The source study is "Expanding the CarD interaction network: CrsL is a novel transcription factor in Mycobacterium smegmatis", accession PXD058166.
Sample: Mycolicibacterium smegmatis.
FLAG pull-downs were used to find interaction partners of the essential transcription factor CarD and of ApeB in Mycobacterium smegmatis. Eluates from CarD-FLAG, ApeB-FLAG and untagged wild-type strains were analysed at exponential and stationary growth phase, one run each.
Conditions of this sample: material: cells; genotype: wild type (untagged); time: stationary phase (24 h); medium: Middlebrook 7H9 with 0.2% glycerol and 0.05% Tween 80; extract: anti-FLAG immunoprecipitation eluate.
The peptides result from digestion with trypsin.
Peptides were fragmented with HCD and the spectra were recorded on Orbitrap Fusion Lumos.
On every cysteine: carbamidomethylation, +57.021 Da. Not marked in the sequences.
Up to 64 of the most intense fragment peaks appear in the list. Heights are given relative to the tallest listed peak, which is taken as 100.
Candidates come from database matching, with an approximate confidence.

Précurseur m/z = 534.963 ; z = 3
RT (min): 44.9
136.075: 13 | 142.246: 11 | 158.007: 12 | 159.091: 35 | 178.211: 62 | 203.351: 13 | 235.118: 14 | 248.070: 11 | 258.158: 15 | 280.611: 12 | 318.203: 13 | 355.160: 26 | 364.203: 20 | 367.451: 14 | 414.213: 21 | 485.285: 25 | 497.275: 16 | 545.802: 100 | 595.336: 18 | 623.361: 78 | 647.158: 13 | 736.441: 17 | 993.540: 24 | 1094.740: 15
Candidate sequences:
  AGVWVPGAELPHITR - 0.90
PTMs: none
Molecular formula: C74H115N21O19
Calculated mass: 1601.8678 Da
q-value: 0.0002
Organism: Mycolicibacterium smegmatis
Measured neutral mass: 1601.867 Da
Stretches of unproven order: A1-W4, G7-E9, P11-R15
Annotation:
136.075: 13 (?) | 142.246: 11 (?) | 158.007: 12 (?) | 159.091: 35 (imm. W) | 178.211: 62 (?) | 203.351: 13 (?) | 235.118: 14 (PH internal) | 248.070: 11 (?) | 258.158: 15 (y2-H2O) | 280.611: 12 (?) | 318.203: 13 (?) | 355.160: 26 (PGAE internal) | 364.203: 20 (?) | 367.451: 14 (?) | 414.213: 21 (b4) | 485.285: 25 (?) | 497.275: 16 (y9²⁺) | 545.802: 100 (y10²⁺) | 595.336: 18 (y11²⁺) | 623.361: 78 (y5) | 647.158: 13 (?) | 736.441: 17 (y6) | 993.540: 24 (y9) | 1094.740: 15 (?)